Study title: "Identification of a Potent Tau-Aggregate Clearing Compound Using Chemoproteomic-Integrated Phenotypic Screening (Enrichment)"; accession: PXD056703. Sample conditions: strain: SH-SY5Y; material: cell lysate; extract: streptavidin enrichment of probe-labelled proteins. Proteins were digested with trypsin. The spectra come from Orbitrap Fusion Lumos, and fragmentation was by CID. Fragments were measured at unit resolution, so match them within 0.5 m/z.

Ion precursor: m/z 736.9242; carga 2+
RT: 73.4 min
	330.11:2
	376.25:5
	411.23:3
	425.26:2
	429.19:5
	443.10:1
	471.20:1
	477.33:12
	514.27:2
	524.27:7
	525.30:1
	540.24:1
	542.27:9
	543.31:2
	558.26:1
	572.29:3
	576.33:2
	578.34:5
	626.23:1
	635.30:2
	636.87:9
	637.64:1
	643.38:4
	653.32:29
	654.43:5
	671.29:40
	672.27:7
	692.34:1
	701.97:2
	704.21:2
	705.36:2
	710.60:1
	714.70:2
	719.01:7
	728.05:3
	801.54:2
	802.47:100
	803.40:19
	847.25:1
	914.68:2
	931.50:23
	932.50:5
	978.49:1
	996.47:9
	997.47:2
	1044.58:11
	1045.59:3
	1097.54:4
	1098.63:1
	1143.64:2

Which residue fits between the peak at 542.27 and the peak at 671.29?
Measured gap 129.02 versus residue mass 129.04: a match to glutamate (E).

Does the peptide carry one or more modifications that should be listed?
Yes, record a TMT 6/10/11-plex tag on K11.

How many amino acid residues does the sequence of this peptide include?
11 amino acid residues.

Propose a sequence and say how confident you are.
TVEVLEPEVTK[TMT6plex] (0.99)

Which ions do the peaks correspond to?
376.25 y1 +K[TMT6plex]
477.33 y2 +T
576.33 y3 +V
705.36 y4 +E
802.47 y5 +P
931.50 y6 +E
1044.58 y7 +L
1143.64 y8 +V
572.29 y8^2+
636.87 y9^2+ +E
330.11 b3 +TVE
429.19 b4 +V
542.27 b5 +L
671.29 b6 +E
996.47 b9 +PEV
1097.54 b10 +T
411.23 b4-H2O
524.27 b5-H2O
653.32 b6-H2O
643.38 a6
728.05 precursor-H2O^2+
525.30 b5-H2O 13C
543.31 b5 13C
654.43 b6-H2O 13C
672.27 b6 13C
803.40 y5 13C
932.50 y6 13C
997.47 b9 13C
1045.59 y7 13C
1098.63 b10 13C

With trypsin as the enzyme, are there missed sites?
The peptide contains none.

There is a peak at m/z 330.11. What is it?
The peak at m/z 330.11 comes from b3, that is, the first 3 residues (TVE), charge 1+.